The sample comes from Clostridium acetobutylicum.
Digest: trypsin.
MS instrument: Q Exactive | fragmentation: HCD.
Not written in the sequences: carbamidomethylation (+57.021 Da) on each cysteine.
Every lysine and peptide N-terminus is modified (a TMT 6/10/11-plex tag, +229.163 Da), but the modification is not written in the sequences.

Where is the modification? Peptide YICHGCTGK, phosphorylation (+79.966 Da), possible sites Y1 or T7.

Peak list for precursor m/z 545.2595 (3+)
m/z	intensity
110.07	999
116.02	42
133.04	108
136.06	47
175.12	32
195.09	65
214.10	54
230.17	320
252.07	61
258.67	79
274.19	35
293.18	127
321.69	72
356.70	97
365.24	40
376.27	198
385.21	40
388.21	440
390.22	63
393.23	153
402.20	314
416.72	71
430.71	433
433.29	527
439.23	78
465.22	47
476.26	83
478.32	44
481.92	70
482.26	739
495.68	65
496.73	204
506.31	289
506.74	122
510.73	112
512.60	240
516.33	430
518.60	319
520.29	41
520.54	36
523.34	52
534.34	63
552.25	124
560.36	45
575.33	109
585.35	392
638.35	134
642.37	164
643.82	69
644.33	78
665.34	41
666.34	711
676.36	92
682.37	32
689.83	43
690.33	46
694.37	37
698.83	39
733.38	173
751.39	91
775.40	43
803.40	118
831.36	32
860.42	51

The observation of b4 2+ at 402.20, b5 2+ at 430.71 and b3 at 666.34 is consistent with T7 and inconsistent with Y1. The modification resides on T7; written in full, YICHGCT[+79.9663]GK.

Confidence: 0.99
Assigned peaks:
| m/z | ion |
|---|---|
| 110.07 | H immonium |
| 133.04 | C(cam) immonium |
| 195.09 | int(HG) |
| 230.17 | intact tag |
| 258.67 | y3-H3PO4 2+ |
| 365.24 | a1 |
| 376.27 | y1 |
| 393.23 | b1 |
| 402.20 | b4 2+ |
| 430.71 | b5 2+ |
| 433.29 | y2 |
| 478.32 | a2 |
| 506.31 | b2 |
| 510.73 | b6 2+ |
| 512.60 | p-H3PO4 3+ |
| 516.33 | y3-H3PO4 |
| 552.25 | b7-H3PO4 2+ |
| 638.35 | a3 |
| 666.34 | b3 |
| 676.36 | y4-H3PO4 |
| 733.38 | y5-H3PO4 |
| 775.40 | a4 |
| 803.40 | b4 |
| 831.36 | y5 |
| 860.42 | b5 |